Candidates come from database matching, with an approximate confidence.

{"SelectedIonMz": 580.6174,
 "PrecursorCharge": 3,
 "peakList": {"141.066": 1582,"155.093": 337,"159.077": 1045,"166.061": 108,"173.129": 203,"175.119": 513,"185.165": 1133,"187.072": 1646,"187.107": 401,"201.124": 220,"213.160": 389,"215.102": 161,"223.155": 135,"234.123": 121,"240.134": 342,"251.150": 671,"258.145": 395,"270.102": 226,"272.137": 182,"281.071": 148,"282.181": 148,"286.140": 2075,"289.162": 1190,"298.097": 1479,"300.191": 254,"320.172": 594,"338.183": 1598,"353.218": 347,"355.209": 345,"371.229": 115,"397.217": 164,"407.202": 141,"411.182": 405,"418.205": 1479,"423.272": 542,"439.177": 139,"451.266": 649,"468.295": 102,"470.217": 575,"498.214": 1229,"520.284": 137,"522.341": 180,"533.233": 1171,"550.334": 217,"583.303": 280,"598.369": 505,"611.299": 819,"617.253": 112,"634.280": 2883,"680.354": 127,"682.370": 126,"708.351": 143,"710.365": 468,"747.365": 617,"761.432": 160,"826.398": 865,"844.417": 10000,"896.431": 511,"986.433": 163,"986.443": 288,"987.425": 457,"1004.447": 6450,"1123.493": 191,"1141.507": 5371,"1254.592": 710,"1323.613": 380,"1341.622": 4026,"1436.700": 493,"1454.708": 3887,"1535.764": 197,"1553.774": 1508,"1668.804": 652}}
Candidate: ADVISLHC(cam)PLTDENR (0.99)
Modifications: carbamidomethylation on C8
Chemical formula: C72H118N22O26S
Calculated monoisotopic mass: 1738.8308 Da
Precursor mass error: -0.3 ppm
Measured neutral mass: 1738.830 Da
Order not shown by the fragments: none
Interpreted peaks: 175.119 y1+; 289.162 y2+; 418.205 y3+; 533.233 y4+; 634.280 y5+; 747.365 y6+; 844.417 y7+; 1004.447 y8+; 1141.507 y9+; 1254.592 y10+; 1341.622 y11+; 1454.708 y12+; 1553.774 y13+; 1668.804 y14+; 187.072 b2+; 286.140 b3+; 896.431 b8+; 272.137 y2-NH3+; 617.253 y5-NH3+; 986.433 y8-H2O+; 987.425 y8-NH3+; 1123.493 y9-H2O+; 1323.613 y11-H2O+; 1436.700 y12-H2O+; 1535.764 y13-H2O+; 159.077 a2+; 258.145 a3+; 173.129 IS-CO internal; 185.165 VI-CO internal; 187.107 DV-CO internal; 201.124 IS internal; 213.160 VI internal; 215.102 DV internal; 223.155 LH-CO internal; 251.150 LH internal; 270.102 HC(cam)-CO internal; 282.181 VIS-H2O internal; 298.097 HC(cam) internal; 300.191 VIS internal; 320.172 SLH-H2O internal; 338.183 SLH internal; 411.182 LHC(cam) internal; 451.266 ISLH internal; 498.214 SLHC(cam) internal

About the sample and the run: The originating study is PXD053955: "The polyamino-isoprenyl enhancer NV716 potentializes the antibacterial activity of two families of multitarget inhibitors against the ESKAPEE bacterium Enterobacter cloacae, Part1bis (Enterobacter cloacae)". The sample under study is from Enterobacter cloacae. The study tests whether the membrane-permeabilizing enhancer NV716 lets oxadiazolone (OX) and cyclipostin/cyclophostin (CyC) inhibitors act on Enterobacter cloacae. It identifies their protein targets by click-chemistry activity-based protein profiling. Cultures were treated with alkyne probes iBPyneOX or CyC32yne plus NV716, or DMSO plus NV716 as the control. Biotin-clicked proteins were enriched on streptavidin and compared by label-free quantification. Recorded for this sample: strain: ATCC 23355; material: cell lysate; extract: streptavidin enrichment of click-labelled proteins. enzyme=trypsin. The data come from Q Exactive Plus. These are deconvoluted peaks, so an ion of higher charge, the precursor included, can appear at its 1+ m/z.